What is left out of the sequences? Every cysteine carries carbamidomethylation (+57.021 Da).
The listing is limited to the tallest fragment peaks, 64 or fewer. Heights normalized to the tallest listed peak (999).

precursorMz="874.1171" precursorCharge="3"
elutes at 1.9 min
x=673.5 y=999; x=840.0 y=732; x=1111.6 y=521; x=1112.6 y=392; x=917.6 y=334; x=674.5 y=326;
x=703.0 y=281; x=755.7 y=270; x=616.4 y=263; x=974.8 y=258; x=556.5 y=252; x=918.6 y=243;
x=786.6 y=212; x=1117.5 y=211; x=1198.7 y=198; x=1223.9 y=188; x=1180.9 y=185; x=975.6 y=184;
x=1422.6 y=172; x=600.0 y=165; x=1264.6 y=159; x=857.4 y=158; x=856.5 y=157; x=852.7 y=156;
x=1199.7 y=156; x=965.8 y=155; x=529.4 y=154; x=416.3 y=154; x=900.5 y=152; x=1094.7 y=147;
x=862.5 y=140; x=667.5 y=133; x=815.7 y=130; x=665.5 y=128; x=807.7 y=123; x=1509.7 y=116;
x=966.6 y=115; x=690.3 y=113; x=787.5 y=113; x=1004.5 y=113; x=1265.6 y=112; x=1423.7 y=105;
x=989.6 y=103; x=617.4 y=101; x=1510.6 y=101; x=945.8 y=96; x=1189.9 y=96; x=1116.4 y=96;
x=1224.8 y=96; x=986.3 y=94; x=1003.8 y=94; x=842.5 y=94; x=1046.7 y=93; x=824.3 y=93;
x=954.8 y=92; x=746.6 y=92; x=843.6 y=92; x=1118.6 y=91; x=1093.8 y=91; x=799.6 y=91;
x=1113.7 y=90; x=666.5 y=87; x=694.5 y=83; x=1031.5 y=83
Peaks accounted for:
* 416.3 = y3+
* 529.4 = y4+
* 556.5 = y10++
* 600.0 = y11++
* 616.4 = y5+
* 617.4 = y5+ isotope
* 667.5 = b12-H2O++
* 673.5 = y6+
* 674.5 = y6+ isotope
* 690.3 = b6+
* 703.0 = b13-H2O++
* 755.7 = b14++
* 786.6 = y7+
* 787.5 = y7+ isotope
* 852.7 = y16++ or b16-H2O++
* 917.6 = b8+ or b17++
* 974.8 = b18++
* 1004.5 = b9+
* 1046.7 = b20++
* 1111.6 = y10+
* 1112.6 = y10+ isotope
* 1116.4 = y21++
* 1117.5 = b10+
* 1118.6 = b10+ isotope
* 1189.9 = y22++
* 1198.7 = y11+
* 1199.7 = y11+ isotope
* 1223.9 = b23++
* 1264.6 = b11+
* 1265.6 = b11+ isotope
* 1422.6 = b13+
* 1423.7 = b13+ isotope
* 1509.7 = b14+
* 1510.6 = b14+ isotope
Match: NQFGGWNLSLFSASPDLLGSLQLR (almost certain)
Mods: none; Molecular formula: C119H182N32O35; Calculated mass: 2619.3445 Da; Bonds covered: 14 of 23; Precursor neutral mass: 2619.329 Da; Order not fixed by the main ion series: N1-Q2, G4-W6, N7-S9, S12-A13, P15-L17, Q22-L23

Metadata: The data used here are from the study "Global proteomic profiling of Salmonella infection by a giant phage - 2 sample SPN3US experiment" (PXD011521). Digestion of the proteins employed trypsin. The spectra were recorded on LTQ Orbitrap Velos. Fragment masses are of low resolution, good to about 0.5 m/z.